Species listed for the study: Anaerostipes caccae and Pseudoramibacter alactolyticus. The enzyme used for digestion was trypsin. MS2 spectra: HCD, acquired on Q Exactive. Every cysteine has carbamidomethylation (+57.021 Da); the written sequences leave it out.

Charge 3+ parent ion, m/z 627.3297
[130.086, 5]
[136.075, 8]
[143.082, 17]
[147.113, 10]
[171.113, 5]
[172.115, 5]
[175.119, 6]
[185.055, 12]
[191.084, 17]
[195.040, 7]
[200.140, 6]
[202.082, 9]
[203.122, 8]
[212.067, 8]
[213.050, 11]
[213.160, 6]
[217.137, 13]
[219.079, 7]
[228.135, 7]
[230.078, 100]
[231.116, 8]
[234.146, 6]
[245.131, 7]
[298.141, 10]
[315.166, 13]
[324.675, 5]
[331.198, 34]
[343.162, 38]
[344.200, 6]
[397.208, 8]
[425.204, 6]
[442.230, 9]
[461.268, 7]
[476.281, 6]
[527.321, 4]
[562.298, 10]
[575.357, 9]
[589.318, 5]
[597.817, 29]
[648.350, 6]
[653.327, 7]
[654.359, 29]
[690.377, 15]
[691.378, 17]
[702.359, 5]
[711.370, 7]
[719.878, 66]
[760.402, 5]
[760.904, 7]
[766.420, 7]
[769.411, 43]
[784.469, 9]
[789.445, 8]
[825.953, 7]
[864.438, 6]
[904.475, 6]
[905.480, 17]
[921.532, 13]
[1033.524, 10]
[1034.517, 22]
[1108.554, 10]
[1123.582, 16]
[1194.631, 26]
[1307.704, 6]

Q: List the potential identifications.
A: DNIVMIASDHTRPVPSK
Match confidence: secure, 99%

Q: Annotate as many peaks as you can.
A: 147.113: y_1 | 234.146: y_2 | 331.198: y_3 | 527.321: y_5 | 784.469: y_7 | 921.532: y_8 | 461.268: y_8^2+ | 1123.582: y_10 | 562.298: y_10^2+ | 1194.631: y_11 | 597.817: y_11^2+ | 1307.704: y_12 | 654.359: y_12^2+ | 719.878: y_13^2+ | 769.411: y_14^2+ | 825.953: y_15^2+ | 230.078: b_2 | 343.162: b_3 | 442.230: b_4 | 130.086: y_1-NH3 | 711.370: y_13-NH3^2+ | 760.402: y_14-H2O^2+ | 760.904: y_14-NH3^2+ | 212.067: b_2-H2O | 213.050: b_2-NH3 | 425.204: b_4-NH3 | 202.082: a_2 | 315.166: a_3 | 200.140: NI-CO internal | 203.122: VM-CO internal | 213.160: IV internal | 217.137: MI-CO internal | 228.135: NI internal | 231.116: VM internal | 245.131: MI internal | 344.200: IVM internal
Looks chimeric with: SMEDVDVSTLR, charge 2, m/z 626.30; its peaks: 175.119: y_1 | 219.079: b_2 | 476.281: y_4 | 690.377: y_6 | 789.445: y_7 | 904.475: y_8 | 1033.524: y_9